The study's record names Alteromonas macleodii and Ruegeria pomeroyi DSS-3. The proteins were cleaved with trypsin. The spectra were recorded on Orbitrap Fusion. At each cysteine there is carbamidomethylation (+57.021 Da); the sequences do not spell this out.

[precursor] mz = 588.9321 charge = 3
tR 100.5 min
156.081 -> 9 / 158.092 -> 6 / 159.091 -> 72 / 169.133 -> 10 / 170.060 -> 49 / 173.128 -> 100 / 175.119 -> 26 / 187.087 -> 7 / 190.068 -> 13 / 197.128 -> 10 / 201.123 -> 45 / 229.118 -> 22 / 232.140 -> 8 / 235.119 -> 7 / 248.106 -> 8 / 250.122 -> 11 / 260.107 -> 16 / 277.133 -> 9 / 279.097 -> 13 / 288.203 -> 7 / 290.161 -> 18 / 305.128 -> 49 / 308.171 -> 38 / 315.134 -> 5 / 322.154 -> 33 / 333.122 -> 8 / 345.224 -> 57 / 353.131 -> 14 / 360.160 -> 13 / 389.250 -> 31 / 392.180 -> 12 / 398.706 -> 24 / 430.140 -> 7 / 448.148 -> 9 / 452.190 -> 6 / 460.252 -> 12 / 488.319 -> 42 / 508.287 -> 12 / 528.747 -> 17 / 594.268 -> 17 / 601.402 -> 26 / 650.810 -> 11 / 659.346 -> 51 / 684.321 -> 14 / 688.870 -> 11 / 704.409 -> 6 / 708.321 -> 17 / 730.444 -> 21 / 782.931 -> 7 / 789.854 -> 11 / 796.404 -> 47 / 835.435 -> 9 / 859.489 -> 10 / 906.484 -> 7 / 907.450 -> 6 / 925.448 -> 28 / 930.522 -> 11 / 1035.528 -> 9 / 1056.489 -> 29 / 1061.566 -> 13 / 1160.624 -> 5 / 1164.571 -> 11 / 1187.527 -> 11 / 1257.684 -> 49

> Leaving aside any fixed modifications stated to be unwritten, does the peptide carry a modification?
Negative.

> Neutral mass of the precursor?
It comes to 1763.774 Da, via (m/z − 1.00728) × 3.

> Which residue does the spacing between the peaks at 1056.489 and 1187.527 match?
That is a gap of 131.038, so it matches methionine (M) (residue mass 131.040).

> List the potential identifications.
WYDLMMEHAQDLGR
Estimated confidence: 0.99

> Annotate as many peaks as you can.
m/z 158.092: y1-NH3
m/z 159.091: Imm-W
m/z 175.119: y1
m/z 232.140: y2
m/z 322.154: a2
m/z 345.224: y3
m/z 360.160: int. DLM
m/z 392.180: int. YDL
m/z 398.706: y7++
m/z 452.190: int. HAQD
m/z 460.252: y4
m/z 528.747: y9++
m/z 594.268: y10++
m/z 650.810: y11++
m/z 659.346: y6
m/z 708.321: y12++
m/z 789.854: y13++
m/z 796.404: y7
m/z 925.448: y8
m/z 1056.489: y9
m/z 1187.527: y10
Probable second peptide in the scan: TVAVHPVMAEELVTLR (3+, m/z 588.99): b2 201.123, y2 288.203, y3 389.250, y4 488.319, b5 508.287, y5 601.402, b7 704.409, y6 730.444, y7 859.489, b9 906.484, y8 930.522, b10 1035.528, y9 1061.566, b11 1164.571, y11 1257.684